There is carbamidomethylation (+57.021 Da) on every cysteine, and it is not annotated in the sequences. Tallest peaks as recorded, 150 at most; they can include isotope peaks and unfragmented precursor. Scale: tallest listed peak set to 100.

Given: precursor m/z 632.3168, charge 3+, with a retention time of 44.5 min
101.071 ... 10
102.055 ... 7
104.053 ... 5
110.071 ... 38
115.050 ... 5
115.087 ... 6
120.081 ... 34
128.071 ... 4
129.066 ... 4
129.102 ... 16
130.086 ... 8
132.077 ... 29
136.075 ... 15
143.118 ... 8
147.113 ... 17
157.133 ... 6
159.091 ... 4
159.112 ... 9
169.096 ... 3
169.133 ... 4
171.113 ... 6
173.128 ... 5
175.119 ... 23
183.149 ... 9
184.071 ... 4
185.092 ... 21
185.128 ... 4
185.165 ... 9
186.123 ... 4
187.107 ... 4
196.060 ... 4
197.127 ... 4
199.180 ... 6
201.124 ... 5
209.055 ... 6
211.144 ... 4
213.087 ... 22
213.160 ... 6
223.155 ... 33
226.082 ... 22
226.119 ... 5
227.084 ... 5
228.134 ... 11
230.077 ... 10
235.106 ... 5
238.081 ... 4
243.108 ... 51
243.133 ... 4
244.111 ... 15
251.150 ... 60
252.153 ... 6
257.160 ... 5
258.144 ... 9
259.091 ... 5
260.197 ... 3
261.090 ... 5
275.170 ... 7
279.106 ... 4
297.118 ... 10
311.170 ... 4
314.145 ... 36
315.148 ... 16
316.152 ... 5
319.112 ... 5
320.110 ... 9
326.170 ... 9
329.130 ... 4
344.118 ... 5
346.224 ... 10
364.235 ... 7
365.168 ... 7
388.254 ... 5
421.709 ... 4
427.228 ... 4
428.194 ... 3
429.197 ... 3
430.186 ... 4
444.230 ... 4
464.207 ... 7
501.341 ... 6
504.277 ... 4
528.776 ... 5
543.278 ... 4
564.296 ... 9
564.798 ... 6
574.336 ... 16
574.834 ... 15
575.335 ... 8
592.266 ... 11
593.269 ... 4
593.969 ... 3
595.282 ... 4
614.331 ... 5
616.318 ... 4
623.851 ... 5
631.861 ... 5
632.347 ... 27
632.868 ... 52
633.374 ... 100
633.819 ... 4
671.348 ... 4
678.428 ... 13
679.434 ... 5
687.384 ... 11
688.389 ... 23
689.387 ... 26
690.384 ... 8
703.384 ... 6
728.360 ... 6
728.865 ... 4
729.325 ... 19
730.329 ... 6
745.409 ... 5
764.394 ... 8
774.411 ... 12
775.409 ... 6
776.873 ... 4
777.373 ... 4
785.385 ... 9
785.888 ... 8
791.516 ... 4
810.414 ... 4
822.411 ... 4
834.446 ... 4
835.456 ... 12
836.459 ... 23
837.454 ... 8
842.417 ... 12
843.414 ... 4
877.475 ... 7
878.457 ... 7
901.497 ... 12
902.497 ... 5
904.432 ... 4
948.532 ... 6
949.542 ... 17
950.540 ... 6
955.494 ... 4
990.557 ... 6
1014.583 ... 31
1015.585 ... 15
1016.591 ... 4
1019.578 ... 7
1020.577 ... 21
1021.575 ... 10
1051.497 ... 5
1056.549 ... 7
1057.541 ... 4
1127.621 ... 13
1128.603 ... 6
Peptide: DPLNDNVATLLHQSSDR [99%]
PTMs: none | Molecular formula: C78H127N25O30 | Calculated monoisotopic mass: 1893.9181 Da | Share of listed intensity explained: 17% | Bond coverage: 12 of 16 | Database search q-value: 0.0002 | Measured neutral mass: 1893.929 Da | Order taken from the database: D5-V7, S14-D16
Assignments:
- 101.071: Q immonium
- 110.071: H immonium
- 175.119: y1+
- 185.092: a2+
- 213.087: b2+
- 326.170: b3+
- 365.168: y6++
- 421.709: y7++
- 464.207: y4+
- 528.776: y9++
- 564.296: y10++
- 564.798: y10++ 13C
- 592.266: y5+
- 593.269: y5+ 13C
- 593.969: y16+++
- 728.360: y13++
- 728.865: y13++ 13C
- 729.325: y6+
- 730.329: y6+ 13C
- 776.873: y14-NH3++
- 777.373: y14-NH3++ 13C
- 785.385: y14++
- 785.888: y14++ 13C
- 842.417: y7+
- 843.414: y7+ 13C
- 955.494: y8+
- 1056.549: y9+

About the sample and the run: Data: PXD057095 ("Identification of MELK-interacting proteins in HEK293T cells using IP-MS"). This one is from Homo sapiens. The sample: strain: HEK293T; material: cell lysate; extract: anti-FLAG immunoprecipitate, 3×FLAG peptide eluate; time: 48 h after transfection. Digestion: trypsin. Instrument: Q Exactive HF; fragmentation: HCD.